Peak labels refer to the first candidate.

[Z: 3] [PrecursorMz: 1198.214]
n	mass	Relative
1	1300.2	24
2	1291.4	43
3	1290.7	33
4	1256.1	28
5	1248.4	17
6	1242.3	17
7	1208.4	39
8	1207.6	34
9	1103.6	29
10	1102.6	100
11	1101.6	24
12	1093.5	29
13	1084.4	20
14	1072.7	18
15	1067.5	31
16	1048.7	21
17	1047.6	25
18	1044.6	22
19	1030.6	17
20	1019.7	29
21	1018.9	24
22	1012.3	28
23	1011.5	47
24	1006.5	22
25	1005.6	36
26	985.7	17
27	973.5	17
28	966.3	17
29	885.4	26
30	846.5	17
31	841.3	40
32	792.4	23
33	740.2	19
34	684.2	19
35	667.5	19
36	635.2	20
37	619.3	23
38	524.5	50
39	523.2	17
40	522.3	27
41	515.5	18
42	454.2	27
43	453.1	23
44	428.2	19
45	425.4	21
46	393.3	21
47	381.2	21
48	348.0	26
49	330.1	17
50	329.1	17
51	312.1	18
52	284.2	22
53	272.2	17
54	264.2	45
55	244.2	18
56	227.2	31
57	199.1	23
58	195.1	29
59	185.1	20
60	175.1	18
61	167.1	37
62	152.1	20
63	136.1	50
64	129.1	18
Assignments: none
Top hit: no reliable match
Neutral mass: 3591.620 Da

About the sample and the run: The origin of the sample is Mus musculus. Data acquired on Orbitrap Fusion Lumos. MS2 resolution: low (0.5 m/z tolerance).